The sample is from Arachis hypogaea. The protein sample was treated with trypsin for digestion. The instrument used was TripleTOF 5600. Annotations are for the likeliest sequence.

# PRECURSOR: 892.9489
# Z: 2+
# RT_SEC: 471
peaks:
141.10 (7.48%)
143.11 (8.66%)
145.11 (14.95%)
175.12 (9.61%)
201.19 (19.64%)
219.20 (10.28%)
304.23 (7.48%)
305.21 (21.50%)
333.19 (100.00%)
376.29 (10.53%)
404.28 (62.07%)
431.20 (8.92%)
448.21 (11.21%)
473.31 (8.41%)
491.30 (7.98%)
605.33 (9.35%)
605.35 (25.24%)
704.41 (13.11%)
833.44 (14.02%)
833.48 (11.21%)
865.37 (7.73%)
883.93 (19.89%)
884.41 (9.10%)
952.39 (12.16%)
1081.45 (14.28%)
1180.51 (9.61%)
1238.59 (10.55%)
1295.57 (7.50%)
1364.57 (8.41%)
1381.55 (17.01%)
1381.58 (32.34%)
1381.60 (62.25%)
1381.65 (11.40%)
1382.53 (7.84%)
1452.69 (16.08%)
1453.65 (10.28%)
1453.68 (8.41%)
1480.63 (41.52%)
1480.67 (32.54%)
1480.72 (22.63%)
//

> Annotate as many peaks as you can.
305.21	intact tag
333.19	y3
376.29	a1
404.28	b1
448.21	y4
605.35	b3
833.48	b5
865.37	y8
883.93	parent-H2O 2+
1081.45	y10
1180.51	y11
1238.59	b9
1364.57	y13-NH3
1381.60	y13
1452.69	b11

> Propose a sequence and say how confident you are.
{"(+304.21)-VSNVESSC(+57.02)AVDGTR": "very strong, 99%"}

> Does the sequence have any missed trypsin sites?
Missed sites: 0.

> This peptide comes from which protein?
RNase III domain-containing protein (Ahy_A01g001901, A0A445EQ59), residues 110 to 123 (other genes whose proteins hold it: 1).

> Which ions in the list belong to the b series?
b1, b3, b5, b9 and b11.

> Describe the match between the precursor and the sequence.
m/z (calc) = 892.9411; error = +8.7 ppm.